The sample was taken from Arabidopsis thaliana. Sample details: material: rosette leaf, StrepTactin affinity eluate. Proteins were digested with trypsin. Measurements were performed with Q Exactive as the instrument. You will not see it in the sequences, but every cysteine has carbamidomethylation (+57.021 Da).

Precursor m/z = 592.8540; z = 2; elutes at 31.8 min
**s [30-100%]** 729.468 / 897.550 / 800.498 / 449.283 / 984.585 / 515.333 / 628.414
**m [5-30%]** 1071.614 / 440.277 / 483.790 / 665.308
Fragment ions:
729.468: y6
800.498: y7 +A
897.550: y8 +P
449.283: y8 2+
984.585: y9 +S
1071.614: y10 +S
440.277: y8-H2O 2+
483.790: y9-H2O 2+
Sequences that fit:
- LSSPAVQISLR[Methyl] | 0.80
Neutral mass: 1183.693 Da